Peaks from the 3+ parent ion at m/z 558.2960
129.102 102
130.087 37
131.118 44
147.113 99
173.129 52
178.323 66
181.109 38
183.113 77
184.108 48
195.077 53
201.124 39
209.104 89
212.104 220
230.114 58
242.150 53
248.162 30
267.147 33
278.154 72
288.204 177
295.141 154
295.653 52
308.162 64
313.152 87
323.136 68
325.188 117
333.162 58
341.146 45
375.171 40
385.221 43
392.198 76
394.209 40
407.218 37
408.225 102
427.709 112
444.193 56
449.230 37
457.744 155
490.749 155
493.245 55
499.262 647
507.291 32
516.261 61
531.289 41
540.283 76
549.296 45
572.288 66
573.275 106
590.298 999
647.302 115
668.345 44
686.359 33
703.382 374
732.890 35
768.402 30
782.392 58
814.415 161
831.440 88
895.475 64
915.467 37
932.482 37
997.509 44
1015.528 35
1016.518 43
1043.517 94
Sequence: HAFATHLLNHGADLR
Reliability: high
Could also be: nothing close
Elemental formula: C74H113N25O20
Calculated monoisotopic mass: 1671.8594 Da
Precursor error: +4.1 ppm
Bond coverage: 8 of 14
Neutral mass: 1671.866 Da
Order not shown by the fragments: F3-H6, G11-D13, L14-R15
Fragment ions:
181.109 → a2
209.104 → b2
288.204 → y2
333.162 → b6++
385.221 → y3-H2O
531.289 → y5
647.302 → b6-H2O
668.345 → y6
732.890 → y13++
768.402 → y14++
782.392 → y7
895.475 → y8

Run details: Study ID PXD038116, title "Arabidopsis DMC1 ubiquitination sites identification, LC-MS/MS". Sample conditions: organism: Arabidopsis thaliana; material: recombinant DMC1 protein purified from Escherichia coli; treatment: in vitro ubiquitination assay. Proteins were proteolysed with trypsin. The measurements were made on Orbitrap Fusion Lumos.